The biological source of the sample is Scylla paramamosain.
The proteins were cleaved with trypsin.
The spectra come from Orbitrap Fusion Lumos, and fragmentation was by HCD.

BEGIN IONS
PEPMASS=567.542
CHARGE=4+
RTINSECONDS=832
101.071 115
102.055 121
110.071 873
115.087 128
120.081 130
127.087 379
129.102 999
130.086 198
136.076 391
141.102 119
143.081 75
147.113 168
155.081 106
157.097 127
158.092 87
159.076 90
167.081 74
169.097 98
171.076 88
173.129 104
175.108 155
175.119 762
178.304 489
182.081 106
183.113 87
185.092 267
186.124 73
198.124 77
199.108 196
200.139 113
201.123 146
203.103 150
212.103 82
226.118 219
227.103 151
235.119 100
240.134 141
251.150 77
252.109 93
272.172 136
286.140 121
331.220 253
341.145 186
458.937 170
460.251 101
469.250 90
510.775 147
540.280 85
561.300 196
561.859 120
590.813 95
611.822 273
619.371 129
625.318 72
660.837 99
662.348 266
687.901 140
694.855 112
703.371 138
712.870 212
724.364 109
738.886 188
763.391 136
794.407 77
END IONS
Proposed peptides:
- KAPQDTTTTTTTTTTATVDRR [99%]
Modifications: none
Theoretical neutral mass: 2266.1401 Da
Bonds covered: 11 of 20
Observed mass: 2266.139 Da
Order taken from the database: K1-A2, P3-D5, T14-D19
Peak labels: 175.119: y1, 611.822: y11^2+, 662.348: y12^2+, 331.220: y2, 712.870: y13^2+, 561.300: y10^2+, 341.145: internal PQD, 510.775: y9^2+, 763.391: y14^2+, 101.071: Imm-Q, 200.139: b2, 724.364: b7-H2O, 460.251: y8^2+, 183.113: b2-NH3, 158.092: y1-NH3, 540.280: b5